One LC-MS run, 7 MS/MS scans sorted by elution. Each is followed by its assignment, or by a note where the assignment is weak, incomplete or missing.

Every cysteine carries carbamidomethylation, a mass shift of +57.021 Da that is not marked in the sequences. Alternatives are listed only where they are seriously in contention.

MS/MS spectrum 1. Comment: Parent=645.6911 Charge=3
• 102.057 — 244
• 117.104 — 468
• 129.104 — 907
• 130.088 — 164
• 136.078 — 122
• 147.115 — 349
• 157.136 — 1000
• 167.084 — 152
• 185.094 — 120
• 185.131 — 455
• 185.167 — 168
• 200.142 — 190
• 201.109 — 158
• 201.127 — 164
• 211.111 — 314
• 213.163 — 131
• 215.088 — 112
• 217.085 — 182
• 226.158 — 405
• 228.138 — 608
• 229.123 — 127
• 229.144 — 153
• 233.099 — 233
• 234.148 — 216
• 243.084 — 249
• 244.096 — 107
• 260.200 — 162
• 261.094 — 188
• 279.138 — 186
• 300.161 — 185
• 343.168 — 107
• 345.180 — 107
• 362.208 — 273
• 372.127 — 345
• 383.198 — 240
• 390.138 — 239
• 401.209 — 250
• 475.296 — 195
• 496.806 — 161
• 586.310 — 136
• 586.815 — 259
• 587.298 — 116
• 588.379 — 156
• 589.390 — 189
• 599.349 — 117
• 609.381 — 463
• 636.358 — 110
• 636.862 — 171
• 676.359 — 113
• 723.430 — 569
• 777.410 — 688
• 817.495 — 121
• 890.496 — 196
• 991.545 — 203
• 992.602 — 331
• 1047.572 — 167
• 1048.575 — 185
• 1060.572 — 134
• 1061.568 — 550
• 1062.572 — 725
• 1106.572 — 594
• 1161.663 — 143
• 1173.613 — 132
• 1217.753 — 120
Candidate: EMEVPMPKPTAHQVIVK via the M+1 peak
Estimated probability: 90%
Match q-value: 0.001; Neutral mass: 1934.051 Da (M+1 peak)
Annotated peaks: {"y1": 147.115, "y9": 992.602, "y9(2+)": 496.806, "y11": 1217.753, "y11(2+)": 609.381, "y13(2+)": 723.430, "b2": 261.094, "b3": 390.138, "y1-18": 129.104, "y1-17": 130.088, "b2-18": 243.084, "b3-18": 372.127, "a1": 102.057, "a2": 233.099}

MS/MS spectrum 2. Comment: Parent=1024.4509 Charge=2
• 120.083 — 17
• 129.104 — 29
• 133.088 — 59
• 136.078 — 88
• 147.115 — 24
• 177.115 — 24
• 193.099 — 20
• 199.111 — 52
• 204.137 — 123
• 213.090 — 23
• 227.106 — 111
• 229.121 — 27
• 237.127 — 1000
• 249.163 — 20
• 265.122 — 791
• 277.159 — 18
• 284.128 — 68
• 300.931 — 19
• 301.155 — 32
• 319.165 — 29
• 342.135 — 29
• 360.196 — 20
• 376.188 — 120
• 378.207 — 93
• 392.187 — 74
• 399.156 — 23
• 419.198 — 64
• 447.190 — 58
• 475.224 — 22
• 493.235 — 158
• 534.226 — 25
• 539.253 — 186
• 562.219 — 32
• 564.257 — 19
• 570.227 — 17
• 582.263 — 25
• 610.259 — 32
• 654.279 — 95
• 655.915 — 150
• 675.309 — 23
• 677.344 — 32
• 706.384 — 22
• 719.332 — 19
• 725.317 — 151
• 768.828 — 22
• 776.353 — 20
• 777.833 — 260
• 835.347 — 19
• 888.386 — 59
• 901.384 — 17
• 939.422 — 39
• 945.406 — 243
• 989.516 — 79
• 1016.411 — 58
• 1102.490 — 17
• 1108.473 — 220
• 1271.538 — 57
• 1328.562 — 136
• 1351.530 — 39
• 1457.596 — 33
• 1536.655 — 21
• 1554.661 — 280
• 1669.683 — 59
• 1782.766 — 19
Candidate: TYLDPEGYYGYADYGDGK via the M+1 peak
Estimated probability: 99%
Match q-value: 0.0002; Neutral mass: 2046.887 Da (M+1 peak)
Annotated peaks: {"y1": 147.115, "y2": 204.137, "y3": 319.165, "y4": 376.188, "y5": 539.253, "y6": 654.279, "y7": 725.317, "y8": 888.386, "y9": 945.406, "y10": 1108.473, "y11": 1271.538, "y12": 1328.562, "y13": 1457.596, "y14": 1554.661, "y14(2+)": 777.833, "y15": 1669.683, "y15(2+)": 835.347, "y16": 1782.766, "b2": 265.122, "b3": 378.207, "b4": 493.235, "b6": 719.332, "b7": 776.353, "b8": 939.422, "b9": 1102.490, "y1-18": 129.104, "y3-18": 301.155, "y14-18": 1536.655, "y14-18(2+)": 768.828, "b3-18": 360.196, "b4-18": 475.224, "a2": 237.127, "int(PE-28)": 199.111, "int(DP)": 213.090, "int(PE)": 227.106, "int(LD)": 229.121, "int(YL-28)": 249.163, "int(YL)": 277.159, "int(PEG)": 284.128, "int(DPE)": 342.135, "int(YLD)": 392.187, "int(DPEG)": 399.156, "int(PEGY)": 447.190, "int(PEGYY)": 610.259, "immonium Y": 136.078}

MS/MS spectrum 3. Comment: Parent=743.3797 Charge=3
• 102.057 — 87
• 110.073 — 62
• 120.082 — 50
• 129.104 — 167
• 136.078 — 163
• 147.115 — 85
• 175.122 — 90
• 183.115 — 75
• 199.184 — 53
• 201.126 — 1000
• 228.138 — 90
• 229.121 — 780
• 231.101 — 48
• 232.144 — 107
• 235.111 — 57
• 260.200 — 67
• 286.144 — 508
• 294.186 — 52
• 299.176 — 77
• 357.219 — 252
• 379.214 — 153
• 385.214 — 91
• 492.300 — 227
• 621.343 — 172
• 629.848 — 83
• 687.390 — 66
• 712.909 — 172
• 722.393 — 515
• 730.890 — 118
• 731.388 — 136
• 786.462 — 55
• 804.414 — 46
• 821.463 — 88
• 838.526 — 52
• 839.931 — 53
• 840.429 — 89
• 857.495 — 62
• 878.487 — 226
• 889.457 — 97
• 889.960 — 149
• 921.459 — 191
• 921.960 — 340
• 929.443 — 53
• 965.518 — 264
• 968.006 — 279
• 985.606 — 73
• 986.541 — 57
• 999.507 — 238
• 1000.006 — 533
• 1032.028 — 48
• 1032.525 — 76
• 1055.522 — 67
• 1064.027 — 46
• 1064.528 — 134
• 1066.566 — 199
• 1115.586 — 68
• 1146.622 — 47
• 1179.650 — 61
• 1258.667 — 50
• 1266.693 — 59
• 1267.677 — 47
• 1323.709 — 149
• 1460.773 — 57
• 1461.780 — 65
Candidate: VEGVYAM[Oxidation]HGSLTSGVTELFGR via the M+2 peak
Estimated probability: 99%
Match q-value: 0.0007; Neutral mass: 2227.117 Da (M+2 peak)
Annotated peaks: {"y1": 175.122, "y2": 232.144, "y3": 379.214, "y4": 492.300, "y5": 621.343, "y6": 722.393, "y7": 821.463, "y8": 878.487, "y9": 965.518, "y10": 1066.566, "y11": 1179.650, "y12": 1266.693, "y13": 1323.709, "y14": 1460.773, "y14(2+)": 730.890, "y15(2+)": 804.414, "y16(2+)": 839.931, "y17(2+)": 921.459, "y19(2+)": 999.507, "y20(2+)": 1064.027, "b2": 229.121, "b3": 286.144, "b4": 385.214, "y17-64(2+)": 889.457, "y20-64(2+)": 1032.028, "y20-17(2+)": 1055.522, "a2": 201.126, "a4": 357.219, "int(TE)": 231.101, "int(YA)": 235.111, "immonium E": 102.057, "immonium H": 110.073, "immonium F": 120.082, "immonium Y": 136.078, "y14(2+) M+1": 731.388, "y16(2+) M+1": 840.429, "y17-64(2+) M+1": 889.960, "y17(2+) M+1": 921.960, "y19(2+) M+1": 1000.006, "y20-64(2+) M+1": 1032.525, "y20(2+) M+1": 1064.528, "y14 M+1": 1461.780}

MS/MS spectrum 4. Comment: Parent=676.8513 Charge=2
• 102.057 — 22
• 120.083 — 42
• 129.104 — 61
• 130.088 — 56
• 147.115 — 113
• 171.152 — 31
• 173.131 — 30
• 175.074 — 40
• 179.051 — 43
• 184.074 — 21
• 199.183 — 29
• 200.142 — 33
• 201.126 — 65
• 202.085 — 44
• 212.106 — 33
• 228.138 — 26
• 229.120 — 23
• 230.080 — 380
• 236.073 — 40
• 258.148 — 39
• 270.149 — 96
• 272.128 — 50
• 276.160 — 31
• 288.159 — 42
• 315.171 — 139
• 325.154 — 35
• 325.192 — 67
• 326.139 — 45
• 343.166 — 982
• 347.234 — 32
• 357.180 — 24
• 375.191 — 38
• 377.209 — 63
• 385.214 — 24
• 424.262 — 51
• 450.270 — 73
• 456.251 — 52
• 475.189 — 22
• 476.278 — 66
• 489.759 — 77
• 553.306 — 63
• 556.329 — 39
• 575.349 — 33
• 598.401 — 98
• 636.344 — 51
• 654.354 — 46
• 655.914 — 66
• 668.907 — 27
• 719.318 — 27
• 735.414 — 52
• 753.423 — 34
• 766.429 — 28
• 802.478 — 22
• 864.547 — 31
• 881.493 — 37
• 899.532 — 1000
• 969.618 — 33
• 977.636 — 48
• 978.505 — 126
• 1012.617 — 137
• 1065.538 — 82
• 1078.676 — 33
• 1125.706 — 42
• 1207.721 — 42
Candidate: SSISPDFDLMIK
Estimated probability: 75%
Neutral mass: 1351.688 Da
Annotated peaks: {"y1": 147.115, "y6": 766.429, "y8": 978.505, "y8(2+)": 489.759, "y9": 1065.538, "b2": 175.074, "b3": 288.159, "b4": 375.191, "y1-18": 129.104, "y1-17": 130.088, "b3-18": 270.149, "b4-18": 357.180, "immonium F": 120.083}

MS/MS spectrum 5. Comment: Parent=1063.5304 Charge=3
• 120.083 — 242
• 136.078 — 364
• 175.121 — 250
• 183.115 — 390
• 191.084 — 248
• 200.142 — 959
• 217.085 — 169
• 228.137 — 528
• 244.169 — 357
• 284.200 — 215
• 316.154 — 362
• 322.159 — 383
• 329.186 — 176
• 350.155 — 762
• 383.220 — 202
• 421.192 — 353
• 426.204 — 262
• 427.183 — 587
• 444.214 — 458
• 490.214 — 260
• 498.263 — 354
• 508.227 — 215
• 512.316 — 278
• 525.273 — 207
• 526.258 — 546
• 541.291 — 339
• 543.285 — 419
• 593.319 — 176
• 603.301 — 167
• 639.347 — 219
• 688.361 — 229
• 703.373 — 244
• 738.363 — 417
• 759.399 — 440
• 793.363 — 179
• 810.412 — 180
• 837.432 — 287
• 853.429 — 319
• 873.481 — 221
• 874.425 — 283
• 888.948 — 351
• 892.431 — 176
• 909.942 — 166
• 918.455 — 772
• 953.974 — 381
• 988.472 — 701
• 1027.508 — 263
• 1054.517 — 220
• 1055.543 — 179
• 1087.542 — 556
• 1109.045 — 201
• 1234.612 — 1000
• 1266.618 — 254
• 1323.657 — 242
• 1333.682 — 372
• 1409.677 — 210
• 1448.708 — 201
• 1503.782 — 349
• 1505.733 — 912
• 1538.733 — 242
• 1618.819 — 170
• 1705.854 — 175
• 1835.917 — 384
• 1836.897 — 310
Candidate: QVTDVLSDLYFAPTVESEENLVNENHPK via the M+1 peak
Estimated probability: 99%
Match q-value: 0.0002; Neutral mass: 3187.569 Da (M+1 peak)
Annotated peaks: {"y2": 244.169, "y6": 738.363, "y7": 837.432, "y12": 1409.677, "y13": 1538.733, "y16": 1835.917, "y16(2+)": 918.455, "y17(2+)": 953.974, "y18(2+)": 1027.508, "y19(2+)": 1109.045, "y22(2+)": 1266.618, "b2": 228.137, "b3": 329.186, "b4": 444.214, "b5": 543.285, "y16-17(2+)": 909.942, "b4-18": 426.204, "b5-18": 525.273, "b5-17": 526.258, "b6-17": 639.347, "a2": 200.142, "int(VTD)": 316.154, "immonium F": 120.083, "immonium Y": 136.078}

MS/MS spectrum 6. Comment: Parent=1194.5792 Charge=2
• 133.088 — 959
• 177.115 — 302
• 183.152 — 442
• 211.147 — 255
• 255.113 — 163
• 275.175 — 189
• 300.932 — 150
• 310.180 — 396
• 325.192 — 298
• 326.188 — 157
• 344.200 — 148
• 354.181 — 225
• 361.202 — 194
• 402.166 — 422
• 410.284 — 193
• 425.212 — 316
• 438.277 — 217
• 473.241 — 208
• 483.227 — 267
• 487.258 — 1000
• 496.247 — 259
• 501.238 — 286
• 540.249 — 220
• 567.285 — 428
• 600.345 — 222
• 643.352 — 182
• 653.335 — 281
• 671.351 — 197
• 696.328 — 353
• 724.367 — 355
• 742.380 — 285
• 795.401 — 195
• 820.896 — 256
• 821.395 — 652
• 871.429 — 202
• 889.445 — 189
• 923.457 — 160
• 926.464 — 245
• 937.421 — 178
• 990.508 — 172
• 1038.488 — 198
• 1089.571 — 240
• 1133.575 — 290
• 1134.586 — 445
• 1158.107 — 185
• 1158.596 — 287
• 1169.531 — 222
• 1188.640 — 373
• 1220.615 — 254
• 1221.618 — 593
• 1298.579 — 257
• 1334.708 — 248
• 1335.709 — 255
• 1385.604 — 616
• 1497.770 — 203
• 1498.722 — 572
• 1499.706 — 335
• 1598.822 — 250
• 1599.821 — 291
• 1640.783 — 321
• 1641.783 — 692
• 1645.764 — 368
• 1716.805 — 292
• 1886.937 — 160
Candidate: AGGSVEGLAFLSEMDQVEAADYK via the M+1 peak
Estimated probability: 99%
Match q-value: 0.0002; Neutral mass: 2387.144 Da (M+1 peak)
Annotated peaks: {"y2": 310.180, "y3": 425.212, "y4": 496.247, "y5": 567.285, "y6": 696.328, "y7": 795.401, "y8": 923.457, "y9": 1038.488, "y10": 1169.531, "y11": 1298.579, "y12": 1385.604, "y14": 1645.764, "y15": 1716.805, "b6": 501.238, "b8": 671.351, "b9": 742.380, "b10": 889.445, "b12": 1089.571, "b4-18": 255.113, "b5-18": 354.181, "b6-18": 483.227, "b7-18": 540.249, "b8-18": 653.335, "b9-18": 724.367, "a6": 473.241, "a8": 643.352}

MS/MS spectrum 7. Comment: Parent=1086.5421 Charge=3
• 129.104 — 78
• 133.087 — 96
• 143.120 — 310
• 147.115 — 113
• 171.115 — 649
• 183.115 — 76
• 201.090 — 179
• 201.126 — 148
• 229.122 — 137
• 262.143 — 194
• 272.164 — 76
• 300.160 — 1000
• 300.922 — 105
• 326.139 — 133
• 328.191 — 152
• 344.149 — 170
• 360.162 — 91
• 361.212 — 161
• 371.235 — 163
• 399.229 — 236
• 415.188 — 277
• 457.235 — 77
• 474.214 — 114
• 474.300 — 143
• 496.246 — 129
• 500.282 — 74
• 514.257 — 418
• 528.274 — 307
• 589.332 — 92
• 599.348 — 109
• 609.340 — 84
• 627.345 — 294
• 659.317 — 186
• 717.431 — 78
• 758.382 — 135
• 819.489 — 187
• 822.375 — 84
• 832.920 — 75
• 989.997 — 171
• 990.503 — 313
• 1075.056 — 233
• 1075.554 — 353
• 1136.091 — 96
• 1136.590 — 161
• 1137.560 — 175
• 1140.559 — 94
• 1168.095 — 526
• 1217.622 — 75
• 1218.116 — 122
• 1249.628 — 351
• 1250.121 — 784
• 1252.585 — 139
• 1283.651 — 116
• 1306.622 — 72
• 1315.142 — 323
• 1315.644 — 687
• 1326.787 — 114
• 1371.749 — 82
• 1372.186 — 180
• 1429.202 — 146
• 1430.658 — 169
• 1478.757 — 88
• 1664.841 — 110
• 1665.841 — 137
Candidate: VAEVDIMYGEGISQVGELLDM[Oxidation]GSEKDIVDK via the M+2 peak
Estimated probability: 99%
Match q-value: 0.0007; Neutral mass: 3256.604 Da (M+2 peak)
Annotated peaks: {"y1": 147.115, "y2": 262.143, "y3": 361.212, "y4": 474.300, "y5": 589.332, "y6": 717.431, "y10": 1137.560, "y11": 1252.585, "y13": 1478.757, "y15": 1664.841, "y15(2+)": 832.920, "y18(2+)": 989.997, "y20(2+)": 1075.056, "y22(2+)": 1168.095, "y23(2+)": 1249.628, "y24(2+)": 1315.142, "y26(2+)": 1429.202, "b2": 171.115, "b3": 300.160, "b4": 399.229, "b5": 514.257, "b6": 627.345, "b7": 758.382, "y1-18": 129.104, "y22-64(2+)": 1136.091, "y23-64(2+)": 1217.622, "y24-17(2+)": 1306.622, "b5-18": 496.246, "b6-18": 609.340, "a2": 143.120, "a3": 272.164, "a4": 371.235, "a6": 599.348, "int(IS-18)": 183.115, "int(AE)": 201.090, "int(IS)": 201.126, "int(EV)": 229.122, "int(EVD-18)": 326.139, "int(VDI)": 328.191, "int(EVD)": 344.149, "int(DIM)": 360.162, "int(AEVD)": 415.188, "int(EVDI)": 457.235, "y18(2+) M+1": 990.503, "y20(2+) M+1": 1075.554, "y22-64(2+) M+1": 1136.590, "y23-64(2+) M+1": 1218.116, "y23(2+) M+1": 1250.121, "y24(2+) M+1": 1315.644, "y15 M+1": 1665.841}

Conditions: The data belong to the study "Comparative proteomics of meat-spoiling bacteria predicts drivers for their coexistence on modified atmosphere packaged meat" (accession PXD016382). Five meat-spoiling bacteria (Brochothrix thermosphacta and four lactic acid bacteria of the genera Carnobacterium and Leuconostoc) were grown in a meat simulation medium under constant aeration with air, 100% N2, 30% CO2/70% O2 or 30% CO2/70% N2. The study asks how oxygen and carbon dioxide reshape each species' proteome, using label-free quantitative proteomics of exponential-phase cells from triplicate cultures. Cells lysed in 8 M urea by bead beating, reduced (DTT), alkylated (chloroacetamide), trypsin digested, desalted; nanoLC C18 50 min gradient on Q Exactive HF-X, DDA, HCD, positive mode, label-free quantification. Sample conditions: material: bacterial cells; medium: meat simulation medium; time: exponential growth phase. Digested with trypsin. The spectra come from Q Exactive HF-X, and fragmentation was by HCD.